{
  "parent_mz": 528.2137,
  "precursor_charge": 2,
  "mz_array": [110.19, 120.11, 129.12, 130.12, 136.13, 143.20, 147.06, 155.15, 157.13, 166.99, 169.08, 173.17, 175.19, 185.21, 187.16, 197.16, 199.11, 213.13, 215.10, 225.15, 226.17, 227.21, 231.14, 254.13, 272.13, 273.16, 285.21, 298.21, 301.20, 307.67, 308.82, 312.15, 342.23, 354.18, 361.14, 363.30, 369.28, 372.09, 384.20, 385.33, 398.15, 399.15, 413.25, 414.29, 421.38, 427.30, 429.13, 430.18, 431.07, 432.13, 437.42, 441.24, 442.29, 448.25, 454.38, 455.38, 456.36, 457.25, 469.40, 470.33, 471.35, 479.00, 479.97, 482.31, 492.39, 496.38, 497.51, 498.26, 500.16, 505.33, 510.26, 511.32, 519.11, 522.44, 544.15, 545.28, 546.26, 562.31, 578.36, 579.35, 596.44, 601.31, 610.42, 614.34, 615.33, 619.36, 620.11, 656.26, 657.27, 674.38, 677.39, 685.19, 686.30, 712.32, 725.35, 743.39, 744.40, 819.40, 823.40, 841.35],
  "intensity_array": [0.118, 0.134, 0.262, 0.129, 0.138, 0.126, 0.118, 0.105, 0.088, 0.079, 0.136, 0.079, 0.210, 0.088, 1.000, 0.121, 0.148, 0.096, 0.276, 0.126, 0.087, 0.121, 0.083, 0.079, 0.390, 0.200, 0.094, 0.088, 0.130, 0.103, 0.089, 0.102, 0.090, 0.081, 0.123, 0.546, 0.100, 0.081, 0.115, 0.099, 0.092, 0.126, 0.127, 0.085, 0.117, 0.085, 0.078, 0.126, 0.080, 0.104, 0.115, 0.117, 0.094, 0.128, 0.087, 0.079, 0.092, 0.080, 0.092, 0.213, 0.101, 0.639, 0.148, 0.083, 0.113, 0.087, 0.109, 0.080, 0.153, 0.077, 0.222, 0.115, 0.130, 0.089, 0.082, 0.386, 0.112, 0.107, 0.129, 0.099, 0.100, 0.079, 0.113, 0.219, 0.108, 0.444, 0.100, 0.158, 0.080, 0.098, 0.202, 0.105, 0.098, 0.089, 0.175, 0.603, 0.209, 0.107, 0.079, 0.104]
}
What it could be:
#1 DVES[+79.9663]PSWR (0.99)
Modifications: phosphorylation on S4; Theoretical neutral mass: 1054.4121 Da; Mass error: +0.7 ppm; Intensity explained: 33%; Bond coverage: 6 of 7; From protein: Unconventional myosin-Ic (MYO1C, O00159); Organism: Homo sapiens; Observed mass: 1054.413 Da; Order not shown by the fragments: D1-V2
What each peak is: 175.19 y1+; 361.14 y2+; 448.25 y3+; 545.28 y4+; 712.32 y5+; 841.35 y6+; 215.10 b2+; 157.13 y1-H2O+; 614.34 y5-H3PO4+; 743.39 y6-H3PO4+; 823.40 y6-H2O+; 197.16 b2-H2O+; 413.25 b4-H3PO4+; 510.26 b5-H3PO4+; 187.16 a2+; 479.00 prec-H3PO4++; 546.26 y4+ isotope; 615.33 y5-H3PO4+ isotope; 744.40 y6-H3PO4+ isotope

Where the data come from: The sample originates from Homo sapiens. Sample details: material: fresh frozen brain tissue; clinical group: normal brain. Source instrument: Orbitrap Fusion Lumos. Fragment tolerance: 0.5 m/z.